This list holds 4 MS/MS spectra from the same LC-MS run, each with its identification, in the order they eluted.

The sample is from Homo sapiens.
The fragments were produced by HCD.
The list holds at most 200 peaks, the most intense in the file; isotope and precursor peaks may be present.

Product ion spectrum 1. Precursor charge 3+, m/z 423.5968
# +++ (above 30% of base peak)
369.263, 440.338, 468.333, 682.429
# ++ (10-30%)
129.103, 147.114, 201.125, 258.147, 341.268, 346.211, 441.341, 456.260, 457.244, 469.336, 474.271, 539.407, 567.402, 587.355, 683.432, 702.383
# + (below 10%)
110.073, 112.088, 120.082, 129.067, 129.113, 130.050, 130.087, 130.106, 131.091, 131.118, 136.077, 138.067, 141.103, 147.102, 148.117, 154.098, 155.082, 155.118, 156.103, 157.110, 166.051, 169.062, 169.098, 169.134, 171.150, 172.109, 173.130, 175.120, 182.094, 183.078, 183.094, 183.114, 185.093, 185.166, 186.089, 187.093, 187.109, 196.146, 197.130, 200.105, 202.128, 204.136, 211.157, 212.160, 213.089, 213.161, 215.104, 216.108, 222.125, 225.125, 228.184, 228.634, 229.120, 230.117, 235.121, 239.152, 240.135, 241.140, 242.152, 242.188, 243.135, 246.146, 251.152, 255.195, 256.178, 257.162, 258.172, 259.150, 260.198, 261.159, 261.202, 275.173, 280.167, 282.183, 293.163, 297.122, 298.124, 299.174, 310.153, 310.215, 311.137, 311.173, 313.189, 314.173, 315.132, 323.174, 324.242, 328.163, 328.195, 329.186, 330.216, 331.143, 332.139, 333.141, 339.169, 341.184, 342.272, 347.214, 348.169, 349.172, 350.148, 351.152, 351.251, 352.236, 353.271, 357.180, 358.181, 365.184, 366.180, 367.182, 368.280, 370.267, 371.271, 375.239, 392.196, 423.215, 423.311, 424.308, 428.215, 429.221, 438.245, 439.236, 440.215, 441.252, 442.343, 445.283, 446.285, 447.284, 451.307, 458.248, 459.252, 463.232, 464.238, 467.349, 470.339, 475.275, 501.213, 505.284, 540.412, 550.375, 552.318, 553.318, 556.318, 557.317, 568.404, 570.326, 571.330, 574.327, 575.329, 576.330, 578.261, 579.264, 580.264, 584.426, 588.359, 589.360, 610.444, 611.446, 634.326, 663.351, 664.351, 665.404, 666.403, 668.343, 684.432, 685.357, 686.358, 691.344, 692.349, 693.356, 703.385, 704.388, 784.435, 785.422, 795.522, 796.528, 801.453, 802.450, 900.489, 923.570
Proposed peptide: RVLVVDIQAQK
ID confidence: secure, 99%
Molecular formula: C56H101N17O16
Calculated mass: 1267.7612 Da
Cleavages seen: 9 of 10
Measured neutral mass: 1267.769 Da
Order not fixed by the main ion series: R1-V2
What each peak is: Imm-R-NH3 at 112.088, b2-NH3 2+ at 120.082, y1-H2O at 129.103, a1 at 129.113, y1-NH3 at 130.087, y1-NH3 isotope at 131.091, y1 at 147.114, y1 isotope at 148.117, internal-QA-CO at 172.109, internal-VL-CO at 185.166, internal-VD-CO at 187.109, internal-QA at 200.105, internal-DI-CO at 201.125, internal-DI-CO isotope at 202.128, internal-VL at 213.161, internal-VD at 215.104, internal-VD isotope at 216.108, a2 at 228.184, internal-DI at 229.120, b2-NH3 at 239.152, internal-IQ at 242.152, b2 at 256.178, y2-H2O at 257.162, y2-NH3 at 258.147, y2-NH3 isotope at 259.150, y2 at 275.173, internal-IQA at 313.189, internal-VVD at 314.173, internal-QAQ at 328.163, y3-NH3 at 329.186, a3 at 341.268, a3 isotope at 342.272, y3 at 346.211, y3 isotope at 347.214, b3-H2O at 351.251, b3-NH3 at 352.236, internal-DIQ at 357.180, internal-DIQ isotope at 358.181, b3 at 369.263, b3 isotope at 370.267, b3 2nd isotope at 371.271, internal-DIQA at 428.215, internal-DIQA isotope at 429.221, a4 at 440.338, internal-IQAQ at 441.252, a4 isotope at 441.341, a4 2nd isotope at 442.343, b4-NH3 at 451.307, y4-H2O at 456.260, y4-NH3 at 457.244, y4-NH3 isotope at 458.248, y4-NH3 2nd isotope at 459.252, b4 at 468.333, b4 isotope at 469.336, b4 2nd isotope at 470.339, y4 at 474.271, y4 isotope at 475.275, a5 at 539.407, a5 isotope at 540.412, b5-NH3 at 550.375, b5 at 567.402, b5 isotope at 568.404, y5-NH3 at 570.326, y5-NH3 isotope at 571.330, y5 at 587.355, y5 isotope at 588.359, y5 2nd isotope at 589.360, b6-NH3 at 665.404, b6-NH3 isotope at 666.403, b6 at 682.429, b6 isotope at 683.432, b6 2nd isotope at 684.432, y6-NH3 at 685.357, y6-NH3 isotope at 686.358, y6 at 702.383, y6 isotope at 703.385, y6 2nd isotope at 704.388, b7 at 795.522, b7 isotope at 796.528, y7 at 801.453, y7 isotope at 802.450, b8 at 923.570

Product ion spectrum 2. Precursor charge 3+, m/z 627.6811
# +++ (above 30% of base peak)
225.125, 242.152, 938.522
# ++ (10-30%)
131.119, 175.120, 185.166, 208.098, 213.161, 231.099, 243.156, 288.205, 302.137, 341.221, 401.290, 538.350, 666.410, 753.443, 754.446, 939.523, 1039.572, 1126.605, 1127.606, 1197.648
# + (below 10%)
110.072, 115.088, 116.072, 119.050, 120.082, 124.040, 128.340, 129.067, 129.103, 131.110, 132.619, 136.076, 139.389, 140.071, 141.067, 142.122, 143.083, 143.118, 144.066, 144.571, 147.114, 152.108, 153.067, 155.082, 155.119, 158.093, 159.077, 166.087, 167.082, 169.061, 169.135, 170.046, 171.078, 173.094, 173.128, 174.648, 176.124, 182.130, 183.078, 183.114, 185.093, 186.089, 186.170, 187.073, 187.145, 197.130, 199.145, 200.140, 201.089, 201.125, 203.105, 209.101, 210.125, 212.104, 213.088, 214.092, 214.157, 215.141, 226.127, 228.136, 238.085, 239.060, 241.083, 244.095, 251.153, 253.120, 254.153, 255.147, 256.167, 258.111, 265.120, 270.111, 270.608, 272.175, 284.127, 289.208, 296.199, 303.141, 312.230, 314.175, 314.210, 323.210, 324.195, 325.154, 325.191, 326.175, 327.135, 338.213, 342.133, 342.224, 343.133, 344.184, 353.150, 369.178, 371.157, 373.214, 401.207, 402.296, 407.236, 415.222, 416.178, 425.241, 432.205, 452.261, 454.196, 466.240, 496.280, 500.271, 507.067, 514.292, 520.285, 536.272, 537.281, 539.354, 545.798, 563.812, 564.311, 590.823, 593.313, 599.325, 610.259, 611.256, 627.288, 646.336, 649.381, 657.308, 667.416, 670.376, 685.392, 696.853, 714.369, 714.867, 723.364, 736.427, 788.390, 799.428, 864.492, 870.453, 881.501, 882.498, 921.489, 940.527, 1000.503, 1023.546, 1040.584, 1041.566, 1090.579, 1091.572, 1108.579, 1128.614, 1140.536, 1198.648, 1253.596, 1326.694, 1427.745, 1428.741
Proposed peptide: LQVITEASTGQSQHLIR
ID confidence: secure, 99%
Molecular formula: C80H137N25O27
Calculated mass: 1880.0116 Da
Cleavages seen: 15 of 16
Measured neutral mass: 1880.021 Da
Order not fixed by the main ion series: L1-Q2
What each peak is: Imm-H at 110.072, internal-AS-H2O at 141.067, y1-NH3 at 158.093, internal-AS at 159.077, internal-EA-CO at 173.094, y1 at 175.120, y1 isotope at 176.124, internal-EA-H2O at 183.078, internal-VI-CO at 185.166, internal-GQ at 186.089, internal-VI-CO isotope at 186.170, internal-IT-CO at 187.145, internal-IT-H2O at 197.130, internal-QV-CO at 200.140, internal-EA at 201.089, internal-TE-CO at 203.105, internal-TE-H2O at 213.088, internal-VI at 213.161, internal-TE-H2O isotope at 214.092, a2 at 214.157, internal-IT at 215.141, b2-NH3 at 225.125, b2-NH3 isotope at 226.127, internal-QV at 228.136, internal-TE at 231.099, b2 at 242.152, b2 isotope at 243.156, internal-HL at 251.153, internal-TEA-H2O at 284.127, y2 at 288.205, y2 isotope at 289.208, internal-VIT-H2O at 296.199, internal-TEA at 302.137, internal-TEA isotope at 303.141, internal-VIT at 314.210, b3-H2O at 323.210, b3-NH3 at 324.195, y5-NH3 2+ at 325.191, internal-ITE-H2O at 326.175, b3 at 341.221, b3 isotope at 342.224, internal-ITE at 344.184, y3 at 401.290, y3 isotope at 402.296, internal-ITEA at 415.222, y9 2+ at 520.285, y4 at 538.350, y4 isotope at 539.354, y10 2+ at 563.812, y10 2+ isotope at 564.311, y11 2+ at 599.325, y5-NH3 at 649.381, y5 at 666.410, y5 isotope at 667.416, y13 2+ at 714.369, y13 2+ isotope at 714.867, y6 at 753.443, y6 isotope at 754.446, y7 at 881.501, y7 isotope at 882.498, y8-NH3 at 921.489, y8 at 938.522, y8 isotope at 939.523, y8 2nd isotope at 940.527, y9 at 1039.572, y9 isotope at 1040.584, y10 at 1126.605, y10 isotope at 1127.606, y10 2nd isotope at 1128.614, y11 at 1197.648, y11 isotope at 1198.648, y12 at 1326.694, y13 at 1427.745, y13 isotope at 1428.741

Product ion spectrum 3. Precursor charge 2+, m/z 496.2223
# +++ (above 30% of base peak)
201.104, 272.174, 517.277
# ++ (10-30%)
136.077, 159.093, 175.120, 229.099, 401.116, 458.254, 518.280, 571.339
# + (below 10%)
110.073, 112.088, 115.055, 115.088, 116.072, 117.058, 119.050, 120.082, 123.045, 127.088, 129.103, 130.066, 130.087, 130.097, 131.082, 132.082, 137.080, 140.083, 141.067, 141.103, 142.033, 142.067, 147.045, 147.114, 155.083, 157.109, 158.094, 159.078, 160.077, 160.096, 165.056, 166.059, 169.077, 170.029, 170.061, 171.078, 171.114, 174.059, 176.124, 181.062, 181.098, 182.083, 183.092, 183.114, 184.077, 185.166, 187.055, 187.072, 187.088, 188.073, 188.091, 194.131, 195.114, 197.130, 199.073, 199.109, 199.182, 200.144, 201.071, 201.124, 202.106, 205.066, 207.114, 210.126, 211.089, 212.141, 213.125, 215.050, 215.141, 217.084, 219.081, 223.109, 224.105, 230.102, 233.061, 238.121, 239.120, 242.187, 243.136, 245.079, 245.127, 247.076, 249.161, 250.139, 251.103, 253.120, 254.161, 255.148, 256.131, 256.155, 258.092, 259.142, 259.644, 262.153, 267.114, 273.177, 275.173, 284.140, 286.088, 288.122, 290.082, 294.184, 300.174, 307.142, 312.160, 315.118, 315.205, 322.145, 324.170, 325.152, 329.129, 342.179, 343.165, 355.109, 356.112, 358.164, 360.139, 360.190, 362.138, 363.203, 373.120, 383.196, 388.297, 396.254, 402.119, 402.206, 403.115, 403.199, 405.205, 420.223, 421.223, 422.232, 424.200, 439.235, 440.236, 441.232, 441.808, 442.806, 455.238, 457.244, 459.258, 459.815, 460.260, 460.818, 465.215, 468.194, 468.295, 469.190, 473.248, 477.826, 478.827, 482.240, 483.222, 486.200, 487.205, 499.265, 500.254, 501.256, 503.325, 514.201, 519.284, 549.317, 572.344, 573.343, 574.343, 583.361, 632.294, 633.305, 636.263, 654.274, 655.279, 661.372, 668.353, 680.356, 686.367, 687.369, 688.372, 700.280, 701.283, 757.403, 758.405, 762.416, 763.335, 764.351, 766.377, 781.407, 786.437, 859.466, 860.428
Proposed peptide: [Acetyl]-WMDPGTSR
ID confidence: secure, 99%
Molecular formula: C42H62N12O14S
Calculated mass: 990.4229 Da
Cleavages seen: 7 of 7
Measured neutral mass: 990.430 Da
Order not fixed by the main ion series: none
What each peak is: Imm-R-NH3 at 112.088, internal-PG-CO at 127.088, internal-GT-CO at 131.082, internal-GT-H2O at 141.067, internal-PG at 155.083, y1-H2O at 157.109, y1-NH3 at 158.094, internal-GT at 159.078, Imm-W at 159.093, Imm-W isotope at 160.096, y1 at 175.120, y1 isotope at 176.124, a1 at 201.104, a1 isotope at 202.106, internal-MD-CO at 219.081, b1 at 229.099, b1 isotope at 230.102, internal-PGT-H2O at 238.121, y2-NH3 at 245.127, internal-MD at 247.076, y5-H2O 2+ at 250.139, internal-PGT at 256.131, y5 2+ at 259.142, y5 2+ isotope at 259.644, y2 at 262.153, internal-PGTS at 343.165, b2 at 360.139, y3 at 363.203, y4-NH3 at 403.199, y4 at 420.223, y4 isotope at 421.223, y5-H2O at 499.265, y5-NH3 at 500.254, y5-NH3 isotope at 501.256, y5 at 517.277, y5 isotope at 518.280, y5 2nd isotope at 519.284

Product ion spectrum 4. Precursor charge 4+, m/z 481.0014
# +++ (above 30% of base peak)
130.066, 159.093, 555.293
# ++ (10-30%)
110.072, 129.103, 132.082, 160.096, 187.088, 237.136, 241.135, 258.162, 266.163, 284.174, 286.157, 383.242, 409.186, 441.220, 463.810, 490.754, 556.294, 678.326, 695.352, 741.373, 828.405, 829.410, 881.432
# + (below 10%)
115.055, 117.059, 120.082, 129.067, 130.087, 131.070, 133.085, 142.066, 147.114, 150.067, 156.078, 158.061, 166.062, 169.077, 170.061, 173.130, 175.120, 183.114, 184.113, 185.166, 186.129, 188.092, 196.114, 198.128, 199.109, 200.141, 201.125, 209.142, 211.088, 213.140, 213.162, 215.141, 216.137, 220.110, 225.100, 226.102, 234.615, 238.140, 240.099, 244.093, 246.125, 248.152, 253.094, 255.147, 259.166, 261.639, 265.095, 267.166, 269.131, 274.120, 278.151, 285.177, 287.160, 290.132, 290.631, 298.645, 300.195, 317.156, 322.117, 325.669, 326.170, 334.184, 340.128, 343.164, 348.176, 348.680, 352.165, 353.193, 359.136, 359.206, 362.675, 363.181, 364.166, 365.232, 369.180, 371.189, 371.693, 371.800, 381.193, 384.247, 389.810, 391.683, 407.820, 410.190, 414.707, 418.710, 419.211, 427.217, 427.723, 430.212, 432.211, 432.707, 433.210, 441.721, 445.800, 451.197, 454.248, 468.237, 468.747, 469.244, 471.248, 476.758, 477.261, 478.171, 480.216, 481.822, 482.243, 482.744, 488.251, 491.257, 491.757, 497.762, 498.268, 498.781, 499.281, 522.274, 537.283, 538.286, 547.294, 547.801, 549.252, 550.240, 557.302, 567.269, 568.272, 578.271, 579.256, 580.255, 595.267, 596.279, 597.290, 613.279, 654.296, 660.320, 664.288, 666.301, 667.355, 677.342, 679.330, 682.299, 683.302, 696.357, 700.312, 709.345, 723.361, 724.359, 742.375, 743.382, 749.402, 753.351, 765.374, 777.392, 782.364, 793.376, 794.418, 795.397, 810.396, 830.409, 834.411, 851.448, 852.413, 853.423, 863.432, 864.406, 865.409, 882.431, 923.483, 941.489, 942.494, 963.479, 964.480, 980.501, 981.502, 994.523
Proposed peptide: KSHDQVWVLSWGDVHK
ID confidence: secure, 99%
Molecular formula: C88H129N25O24
Calculated mass: 1919.9642 Da
Cleavages seen: 14 of 15
Measured neutral mass: 1919.976 Da
Order not fixed by the main ion series: K1-S2
What each peak is: Imm-H at 110.072, y1-H2O at 129.103, y1-NH3 at 130.087, y1 at 147.114, Imm-W at 159.093, Imm-W isotope at 160.096, internal-LS-CO at 173.130, internal-LS-H2O at 183.114, internal-VL-CO at 185.166, b2-H2O at 198.128, b2-NH3 at 199.109, internal-LS at 201.125, internal-VH-CO at 209.142, internal-VL at 213.162, b2 at 216.137, internal-SH at 225.100, b4 2+ at 234.615, internal-VH at 237.136, internal-VH isotope at 238.140, internal-DQ at 244.093, internal-SW-CO at 246.125, internal-HD at 253.094, internal-VW-CO at 258.162, internal-VW-CO isotope at 259.166, y2-H2O at 266.163, y2-H2O isotope at 267.166, internal-SW at 274.120, y5 2+ at 278.151, y2 at 284.174, y2 isotope at 285.177, internal-VW at 286.157, internal-VW isotope at 287.160, b5-NH3 2+ at 290.132, b5-NH3 2+ isotope at 290.631, b5 2+ at 298.645, internal-VLS at 300.195, internal-SHD-H2O at 322.117, internal-SHD at 340.128, internal-DQV at 343.164, b6 2+ at 348.176, b6 2+ isotope at 348.680, internal-DVH at 352.165, b3 at 353.193, internal-WGD at 359.136, y6-NH3 2+ at 362.675, y6-NH3 2+ isotope at 363.181, y3-H2O at 365.232, y6 2+ at 371.189, y6 2+ isotope at 371.693, y3 at 383.242, y3 isotope at 384.247, internal-GDVH at 409.186, internal-GDVH isotope at 410.190, y7 2+ at 414.707, y14 4+ at 427.217, b7-H2O 2+ at 432.211, b7-NH3 2+ at 432.707, b7-NH3 2+ isotope at 433.210, b7 2+ at 441.220, b7 2+ isotope at 441.721, b4-NH3 at 451.197, y8 2+ at 471.248, b8 2+ at 490.754, b8 2+ isotope at 491.257, b8 2+ 2nd isotope at 491.757, y4 at 498.268, y5-H2O at 537.283, y5-H2O isotope at 538.286, b9 2+ at 547.294, b9 2+ isotope at 547.801, y5 at 555.293, y5 isotope at 556.294, y5 2nd isotope at 557.302, b5-H2O at 578.271, b5-NH3 at 579.256, b5-NH3 isotope at 580.255, b5 at 596.279, a6 at 667.355, b6-H2O at 677.342, b6-NH3 at 678.326, b6-NH3 isotope at 679.330, b6 at 695.352, b6 isotope at 696.357, y6-H2O at 723.361, y6-H2O isotope at 724.359, y6 at 741.373, y6 isotope at 742.375, y6 2nd isotope at 743.382, y7-H2O at 810.396, y7 at 828.405, y7 isotope at 829.410, y7 2nd isotope at 830.409, b7-NH3 at 864.406, b7-NH3 isotope at 865.409, b7 at 881.432, b7 isotope at 882.431, y8-H2O at 923.483, y8 at 941.489, y8 isotope at 942.494, b8-NH3 at 963.479, b8-NH3 isotope at 964.480, b8 at 980.501, b8 isotope at 981.502